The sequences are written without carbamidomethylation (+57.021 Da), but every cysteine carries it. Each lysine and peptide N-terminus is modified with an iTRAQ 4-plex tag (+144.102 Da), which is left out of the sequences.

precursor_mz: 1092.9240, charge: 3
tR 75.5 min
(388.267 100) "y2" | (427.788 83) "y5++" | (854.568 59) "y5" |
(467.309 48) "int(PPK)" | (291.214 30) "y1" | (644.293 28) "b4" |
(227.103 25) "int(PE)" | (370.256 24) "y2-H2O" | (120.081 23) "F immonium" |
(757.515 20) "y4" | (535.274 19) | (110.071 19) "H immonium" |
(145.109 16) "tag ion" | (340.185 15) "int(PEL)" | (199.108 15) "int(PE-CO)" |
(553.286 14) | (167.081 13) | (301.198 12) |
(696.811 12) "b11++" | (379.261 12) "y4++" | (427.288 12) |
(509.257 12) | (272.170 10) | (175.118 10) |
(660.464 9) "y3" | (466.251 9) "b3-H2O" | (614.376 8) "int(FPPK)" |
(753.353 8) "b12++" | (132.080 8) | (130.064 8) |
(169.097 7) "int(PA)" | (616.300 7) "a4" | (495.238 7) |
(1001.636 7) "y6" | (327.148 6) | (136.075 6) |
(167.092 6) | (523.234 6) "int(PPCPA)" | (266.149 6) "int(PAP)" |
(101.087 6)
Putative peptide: THTCPPCPAPELLGGPSVFLFPPKPK
Posterior probability: 0.90
Modified residues: only the fixed ones; Mass error: -1.9 ppm; Explained intensity: 80%; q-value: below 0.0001

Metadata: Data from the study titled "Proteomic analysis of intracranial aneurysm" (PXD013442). The biological material was derived from Homo sapiens. Sample conditions: material: brain vessel tissue; groups in itraq mix: control and three intracranial aneurysm subgroups (pooled). Cleavage enzyme: trypsin. MS instrument: LTQ Orbitrap | fragmentation: HCD.